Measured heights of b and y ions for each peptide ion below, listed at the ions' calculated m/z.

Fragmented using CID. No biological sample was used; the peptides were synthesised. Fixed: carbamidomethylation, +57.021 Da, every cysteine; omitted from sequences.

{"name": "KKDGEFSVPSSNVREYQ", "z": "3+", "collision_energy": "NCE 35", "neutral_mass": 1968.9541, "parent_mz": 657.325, "peak_mz": [215.1264, 257.1972, 298.1454, 310.1397, 347.6796, 353.1819, 372.2242, 396.6980, 404.7010, 429.2456, 439.1823, 446.2322, 448.2170, 494.7585, 538.2745, 540.2595, 558.2882, 581.7906, 589.7936, 595.2834, 633.3097, 638.8120, 688.3463, 694.3519, 705.3566, 766.3968, 771.3652, 792.3887, 799.8759, 808.3948, 830.9181, 857.3893, 891.4570, 895.4268, 912.4498, 921.4368, 982.4589, 1075.5419, 1079.5116, 1162.5739, 1178.5801, 1265.6121], "intensity": [1, 4, 1, 12, 1, 5, 6, 3, 5, 5, 8, 172, 8, 29, 18, 999, 24, 27, 28, 51, 1, 57, 48, 37, 32, 28, 2, 28, 8, 36, 22, 5, 439, 45, 264, 17, 46, 5, 232, 1, 1, 1], "assignment": ["b4^2+", "b2", "y4^2+", "y2", "y5^2+", "b6^2+", "b3", "b7^2+", "y6^2+", "b4", "y3", "b8^2+", "y7^2+", "b9^2+", "b10^2+", "y9^2+", "b5", "b11^2+", "y10^2+", "y4", "y11^2+", "b12^2+", "b13^2+", "y5", "b6", "b14^2+", "y13^2+", "b7", "y14^2+", "y6", "b15^2+", "y15^2+", "b8", "y7", "b16^2+", "y16^2+", "y8", "b10", "y9", "b11", "y10", "y11"]}

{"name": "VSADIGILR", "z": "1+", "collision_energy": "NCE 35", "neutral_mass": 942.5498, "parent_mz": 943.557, "peak_mz": [288.2030, 373.1718, 401.2871, 458.3085, 486.2558, 543.2773, 571.3926, 656.3614, 686.4196, 757.4567, 769.4454, 844.4887], "intensity": [3, 8, 3, 31, 7, 14, 999, 23, 27, 11, 9, 6], "assignment": ["y2", "b4", "y3", "y4", "b5", "b6", "y5", "b7", "y6", "y7", "b8", "y8"]}

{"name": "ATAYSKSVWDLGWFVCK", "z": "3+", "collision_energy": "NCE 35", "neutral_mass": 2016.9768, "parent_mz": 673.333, "peak_mz": [244.1292, 277.1438, 307.1435, 355.1794, 370.1834, 398.6942, 406.2119, 407.1925, 455.2362, 494.2245, 497.7533, 512.7497, 553.2803, 555.2667, 605.7893, 611.8088, 640.3195, 655.3235, 698.8395, 709.3515, 733.3591, 739.3596, 762.8870, 796.3810, 806.4030, 806.8934, 808.4199, 856.4276, 887.9347, 909.4651, 923.4532, 973.9771, 994.4993, 1024.4921, 1109.5262, 1210.5714, 1222.6102, 1279.6317, 1309.6398, 1465.7111], "intensity": [33, 8, 125, 5, 51, 28, 181, 111, 136, 45, 43, 67, 515, 313, 119, 360, 405, 440, 44, 42, 340, 490, 52, 837, 440, 440, 173, 235, 426, 116, 999, 13, 50, 110, 111, 10, 37, 73, 2, 8], "assignment": ["b3", "y4^2+", "y2", "b7^2+", "y5^2+", "y6^2+", "y3", "b4", "y7^2+", "b5", "b9^2+", "y8^2+", "y4", "b10^2+", "y9^2+", "b11^2+", "b12^2+", "y10^2+", "y11^2+", "b7", "b13^2+", "y5", "y12^2+", "y6", "y13^2+", "b14^2+", "b8", "b15^2+", "y14^2+", "y7", "y15^2+", "y16^2+", "b9", "y8", "b10", "y9", "b11", "b12", "y10", "b13"]}

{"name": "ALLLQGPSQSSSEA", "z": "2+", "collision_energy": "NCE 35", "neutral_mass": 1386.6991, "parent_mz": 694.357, "peak_mz": [219.0975, 298.2125, 306.1296, 393.1616, 411.2966, 480.1936, 539.3552, 596.3766, 608.2522, 780.4614, 792.3370, 849.3585, 908.5200, 977.4171, 995.5520, 1082.5841, 1090.5011, 1169.6161, 1203.5852, 1298.6587], "intensity": [70, 242, 41, 48, 432, 150, 722, 139, 78, 63, 160, 999, 221, 512, 83, 154, 306, 447, 30, 3], "assignment": ["y2", "b3", "y3", "y4", "b4", "y5", "b5", "b6", "y6", "b8", "y8", "y9", "b9", "y10", "b10", "b11", "y11", "b12", "y12", "b13"]}

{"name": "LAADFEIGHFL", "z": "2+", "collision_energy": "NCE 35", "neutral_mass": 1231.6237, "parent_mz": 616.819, "peak_mz": [185.1284, 256.1656, 279.1703, 358.1923, 371.1925, 416.2292, 431.7265, 473.2507, 477.7376, 489.2400, 518.2609, 524.7585, 551.2719, 560.2771, 586.3348, 647.3035, 715.3774, 760.3876, 817.4091, 862.4457, 954.4680, 977.4727, 1048.5098, 1101.5364, 1119.5470], "intensity": [138, 88, 117, 4, 230, 197, 47, 922, 94, 12, 227, 192, 341, 115, 648, 350, 533, 442, 112, 539, 226, 408, 999, 68, 118], "assignment": ["b2", "b3", "y2", "y6^2+", "b4", "y3", "y7^2+", "y4", "b9^2+", "y8^2+", "b5", "y9^2+", "b10^2+", "y10^2+", "y5", "b6", "y6", "b7", "b8", "y7", "b9", "y8", "y9", "b10", "y10"]}